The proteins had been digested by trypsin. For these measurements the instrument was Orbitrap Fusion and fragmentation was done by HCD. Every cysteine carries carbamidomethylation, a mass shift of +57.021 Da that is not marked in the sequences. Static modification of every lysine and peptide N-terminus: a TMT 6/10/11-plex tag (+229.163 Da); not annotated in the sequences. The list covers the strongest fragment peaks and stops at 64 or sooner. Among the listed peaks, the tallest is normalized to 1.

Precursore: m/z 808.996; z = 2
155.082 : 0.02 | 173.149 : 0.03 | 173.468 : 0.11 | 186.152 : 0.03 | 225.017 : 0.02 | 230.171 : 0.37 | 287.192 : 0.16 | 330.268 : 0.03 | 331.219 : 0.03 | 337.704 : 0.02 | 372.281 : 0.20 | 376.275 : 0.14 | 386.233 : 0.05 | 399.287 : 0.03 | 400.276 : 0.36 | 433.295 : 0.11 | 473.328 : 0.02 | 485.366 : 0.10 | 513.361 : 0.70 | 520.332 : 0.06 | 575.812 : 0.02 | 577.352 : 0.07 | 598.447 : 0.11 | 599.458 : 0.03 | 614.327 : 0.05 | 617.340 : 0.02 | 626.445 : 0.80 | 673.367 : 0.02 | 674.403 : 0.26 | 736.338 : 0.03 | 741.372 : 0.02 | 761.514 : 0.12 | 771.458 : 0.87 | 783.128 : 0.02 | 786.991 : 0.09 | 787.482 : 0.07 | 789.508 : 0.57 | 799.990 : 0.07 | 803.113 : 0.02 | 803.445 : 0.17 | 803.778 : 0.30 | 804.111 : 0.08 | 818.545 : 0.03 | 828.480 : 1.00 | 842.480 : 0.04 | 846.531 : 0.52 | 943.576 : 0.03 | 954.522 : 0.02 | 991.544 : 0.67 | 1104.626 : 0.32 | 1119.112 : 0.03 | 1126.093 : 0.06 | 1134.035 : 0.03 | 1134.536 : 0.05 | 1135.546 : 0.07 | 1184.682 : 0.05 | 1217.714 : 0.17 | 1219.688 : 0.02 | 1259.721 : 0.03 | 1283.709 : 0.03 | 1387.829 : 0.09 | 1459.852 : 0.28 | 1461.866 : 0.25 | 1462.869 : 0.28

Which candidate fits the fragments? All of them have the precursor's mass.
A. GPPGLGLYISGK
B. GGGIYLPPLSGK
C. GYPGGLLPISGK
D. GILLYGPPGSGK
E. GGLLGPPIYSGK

Pick D, GILLYGPPGSGK.

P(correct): 99%
Ions assigned: 376.275 = y1 | 433.295 = y2 | 520.332 = y3 | 577.352 = y4 | 674.403 = y5 | 771.458 = y6 | 386.233 = y6 2+ | 828.480 = y7 | 991.544 = y8 | 1104.626 = y9 | 1217.714 = y10 | 287.192 = b1 | 400.276 = b2 | 513.361 = b3 | 626.445 = b4 | 789.508 = b5 | 846.531 = b6 | 943.576 = b7 | 1184.682 = b10 | 372.281 = a2 | 485.366 = a3 | 598.447 = a4 | 761.514 = a5 | 799.990 = prec-H2O 2+ | 155.082 = internal GP | 230.171 = tag ion